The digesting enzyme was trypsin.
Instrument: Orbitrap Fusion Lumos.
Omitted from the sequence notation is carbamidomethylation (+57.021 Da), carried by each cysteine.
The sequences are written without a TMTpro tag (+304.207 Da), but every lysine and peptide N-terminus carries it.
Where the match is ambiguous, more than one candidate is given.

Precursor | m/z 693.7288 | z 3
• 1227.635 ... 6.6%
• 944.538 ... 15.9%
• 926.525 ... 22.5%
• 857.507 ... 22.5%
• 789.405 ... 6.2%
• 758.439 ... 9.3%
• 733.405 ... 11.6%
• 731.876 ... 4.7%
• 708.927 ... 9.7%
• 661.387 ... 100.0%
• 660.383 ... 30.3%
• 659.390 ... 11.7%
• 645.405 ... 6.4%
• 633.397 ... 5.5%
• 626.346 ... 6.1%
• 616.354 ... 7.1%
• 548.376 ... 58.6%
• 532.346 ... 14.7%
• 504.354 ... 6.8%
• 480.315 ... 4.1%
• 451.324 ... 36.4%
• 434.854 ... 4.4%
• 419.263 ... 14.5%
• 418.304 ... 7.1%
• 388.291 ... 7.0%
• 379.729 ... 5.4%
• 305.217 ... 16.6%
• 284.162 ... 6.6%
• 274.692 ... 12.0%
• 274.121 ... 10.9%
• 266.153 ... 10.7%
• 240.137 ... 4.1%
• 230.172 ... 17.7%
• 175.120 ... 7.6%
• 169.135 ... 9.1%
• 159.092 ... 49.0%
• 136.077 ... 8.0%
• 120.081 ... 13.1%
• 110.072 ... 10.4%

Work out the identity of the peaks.
159.092  Imm-W
266.153  int PVS-H2O
274.121  int SW
274.692  y2++
284.162  int PVS
305.217  cleaved tag
419.263  b1
451.324  y1
504.354  a2
532.346  b2
548.376  y2
633.397  a3
661.387  b3
758.439  b4
857.507  b5
926.525  b6-H2O
944.538  b6

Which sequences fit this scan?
{"NLEPVSWSSLNPK": "90%"}

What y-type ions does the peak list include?
y1 and y2.

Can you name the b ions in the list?
b1, b2, b3, b4, b5 and b6.

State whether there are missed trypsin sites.
Missed sites: 0.